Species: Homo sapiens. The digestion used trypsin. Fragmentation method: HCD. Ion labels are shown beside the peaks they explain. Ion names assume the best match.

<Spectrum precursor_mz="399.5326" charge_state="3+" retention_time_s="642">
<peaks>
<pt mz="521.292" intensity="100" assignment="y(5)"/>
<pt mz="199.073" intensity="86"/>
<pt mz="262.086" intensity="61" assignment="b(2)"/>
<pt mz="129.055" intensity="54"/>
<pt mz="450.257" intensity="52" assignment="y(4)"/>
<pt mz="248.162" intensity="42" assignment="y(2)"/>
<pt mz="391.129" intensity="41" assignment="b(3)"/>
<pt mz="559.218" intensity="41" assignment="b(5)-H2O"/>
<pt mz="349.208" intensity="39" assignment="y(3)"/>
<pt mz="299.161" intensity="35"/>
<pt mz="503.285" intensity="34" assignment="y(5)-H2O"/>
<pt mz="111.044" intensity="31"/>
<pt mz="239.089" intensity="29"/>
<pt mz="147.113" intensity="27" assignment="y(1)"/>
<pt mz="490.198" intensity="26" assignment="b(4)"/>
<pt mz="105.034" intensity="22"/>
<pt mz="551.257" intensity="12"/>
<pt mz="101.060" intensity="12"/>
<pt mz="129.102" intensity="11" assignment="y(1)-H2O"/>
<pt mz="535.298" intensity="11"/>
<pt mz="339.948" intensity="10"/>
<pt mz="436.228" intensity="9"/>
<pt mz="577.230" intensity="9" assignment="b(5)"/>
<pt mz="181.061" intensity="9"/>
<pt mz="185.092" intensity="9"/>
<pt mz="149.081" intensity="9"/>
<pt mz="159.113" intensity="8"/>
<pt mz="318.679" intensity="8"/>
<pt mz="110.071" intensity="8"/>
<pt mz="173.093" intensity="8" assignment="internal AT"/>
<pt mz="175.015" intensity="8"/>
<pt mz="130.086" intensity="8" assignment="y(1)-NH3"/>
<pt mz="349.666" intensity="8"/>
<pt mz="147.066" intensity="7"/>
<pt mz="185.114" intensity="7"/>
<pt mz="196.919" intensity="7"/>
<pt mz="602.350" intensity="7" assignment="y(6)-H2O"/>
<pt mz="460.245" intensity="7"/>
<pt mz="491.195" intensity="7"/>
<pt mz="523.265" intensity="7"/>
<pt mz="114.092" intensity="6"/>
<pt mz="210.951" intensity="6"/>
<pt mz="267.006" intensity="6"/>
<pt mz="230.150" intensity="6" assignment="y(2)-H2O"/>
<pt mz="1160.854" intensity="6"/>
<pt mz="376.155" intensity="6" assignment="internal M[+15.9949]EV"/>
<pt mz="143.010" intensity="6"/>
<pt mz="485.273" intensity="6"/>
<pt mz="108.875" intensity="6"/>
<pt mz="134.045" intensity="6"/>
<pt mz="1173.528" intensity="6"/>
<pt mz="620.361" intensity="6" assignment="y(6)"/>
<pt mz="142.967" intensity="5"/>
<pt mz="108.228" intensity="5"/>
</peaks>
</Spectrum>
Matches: {"NM[+15.9949]EVSVATTTK": "very strong, 99%"}
Molecular formula: C48H85N13O20S; Theoretical neutral mass: 1195.5755 Da; Precursor error: +0.4 ppm; Intensity explained: 52%; Backbone bonds with an ion: 9 of 10